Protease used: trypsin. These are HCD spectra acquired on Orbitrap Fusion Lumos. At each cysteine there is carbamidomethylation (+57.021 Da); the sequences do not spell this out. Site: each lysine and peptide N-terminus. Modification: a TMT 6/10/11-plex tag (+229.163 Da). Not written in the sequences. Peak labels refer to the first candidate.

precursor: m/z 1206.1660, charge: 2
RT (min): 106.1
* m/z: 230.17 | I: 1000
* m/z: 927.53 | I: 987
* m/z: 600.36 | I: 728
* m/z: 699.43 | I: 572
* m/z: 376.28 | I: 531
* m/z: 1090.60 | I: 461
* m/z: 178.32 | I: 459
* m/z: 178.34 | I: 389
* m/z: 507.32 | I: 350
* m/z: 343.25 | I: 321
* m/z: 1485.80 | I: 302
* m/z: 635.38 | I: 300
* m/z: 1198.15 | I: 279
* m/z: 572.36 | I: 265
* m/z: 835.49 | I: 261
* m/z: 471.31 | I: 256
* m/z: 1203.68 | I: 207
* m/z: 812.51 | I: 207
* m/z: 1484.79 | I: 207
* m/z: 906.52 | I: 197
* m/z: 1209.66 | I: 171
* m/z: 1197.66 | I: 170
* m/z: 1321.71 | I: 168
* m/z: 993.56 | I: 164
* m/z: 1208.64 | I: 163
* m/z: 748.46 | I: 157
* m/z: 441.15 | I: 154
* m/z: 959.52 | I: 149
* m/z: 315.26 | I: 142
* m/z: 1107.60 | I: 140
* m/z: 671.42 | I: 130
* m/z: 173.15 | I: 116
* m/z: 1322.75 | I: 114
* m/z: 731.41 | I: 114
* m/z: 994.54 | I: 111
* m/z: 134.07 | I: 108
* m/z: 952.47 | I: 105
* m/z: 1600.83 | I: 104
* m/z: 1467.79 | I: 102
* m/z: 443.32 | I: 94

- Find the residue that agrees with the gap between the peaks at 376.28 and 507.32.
  The gap is 131.04, which matches methionine (M), residue mass 131.04.

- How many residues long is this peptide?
  17 residues in total.

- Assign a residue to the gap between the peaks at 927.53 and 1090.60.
  A residue mass of 163.06, that of tyrosine (Y), matches the observed gap of 163.07.

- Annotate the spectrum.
  376.28 (y1 +K), 507.32 (y2 +M), 635.38 (y3 +Q), 748.46 (y4 +L), 835.49 (y5 +S), 906.52 (y6 +A), 993.56 (y7 +S), 1107.60 (y8 +N), 1208.64 (y9 +T), 1484.79 (y11 +YL), 343.25 (b1 +L), 471.31 (b2 +Q), 600.36 (b3 +E), 699.43 (b4 +V), 812.51 (b5 +L), 927.53 (b6 +D), 1090.60 (b7 +Y), 1203.68 (b8 +L), 315.26 (a1), 443.32 (a2), 572.36 (a3), 1197.66 (precursor-NH3 2+), 230.17 (whole tag), 1198.15 (precursor-NH3 2+ isotope), 1485.80 (y11 isotope)

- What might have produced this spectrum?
  LQEVLDYLTNSASLQMK
Match probability: 0.99